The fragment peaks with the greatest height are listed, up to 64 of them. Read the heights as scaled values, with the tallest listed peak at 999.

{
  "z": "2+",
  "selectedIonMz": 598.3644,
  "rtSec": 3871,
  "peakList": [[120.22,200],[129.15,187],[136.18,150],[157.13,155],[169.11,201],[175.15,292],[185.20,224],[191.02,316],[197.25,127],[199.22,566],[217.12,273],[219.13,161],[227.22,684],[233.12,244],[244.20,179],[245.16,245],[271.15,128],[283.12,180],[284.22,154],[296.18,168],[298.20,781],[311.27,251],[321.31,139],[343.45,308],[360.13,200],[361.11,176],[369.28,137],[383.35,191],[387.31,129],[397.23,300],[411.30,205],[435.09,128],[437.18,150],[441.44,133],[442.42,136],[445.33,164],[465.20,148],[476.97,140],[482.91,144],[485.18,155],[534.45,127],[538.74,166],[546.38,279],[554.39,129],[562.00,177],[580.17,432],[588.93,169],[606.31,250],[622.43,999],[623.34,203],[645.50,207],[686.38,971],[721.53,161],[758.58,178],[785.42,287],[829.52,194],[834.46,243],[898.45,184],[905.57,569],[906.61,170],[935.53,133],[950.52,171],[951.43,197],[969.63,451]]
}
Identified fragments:
mz,ion
175.15,y1 +R
442.42,y4 +GIP
686.38,y6 +PM(ox)
785.42,y7 +V
898.45,y8 +L
969.63,y9 +A
227.22,b2 +LL
298.20,b3 +A
411.30,b4 +L
157.13,y1-H2O
199.22,a2
383.35,a4
Sequences that fit:
1. LLALVPM(ox)GIPR (0.99)
Monoisotopic mass: 1194.7159 Da; Bonds covered: 6 of 10; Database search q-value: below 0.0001; From protein: Cytochrome P450 2S1 (CYP2S1, Q96SQ9); Location: 363-373; Organism: Homo sapiens; Precursor neutral mass: 1194.714 Da; Order taken from the database: P6-M7, G8-P10

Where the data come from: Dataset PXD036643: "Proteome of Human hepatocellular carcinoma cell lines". Sample organism: Homo sapiens. Sample details: run type: fraction series; strain: HCCLM3; material: cultured cells; health: hepatocellular carcinoma; medium: DMEM with 10% fetal bovine serum; extract: whole-cell lysate tryptic peptides, high-pH reversed-phase fractionated; fraction: 2. Proteolysis was carried out with trypsin. Instrument and fragmentation method: Q Exactive HF, HCD. Fragments were measured at unit resolution, so match them within 0.5 m/z.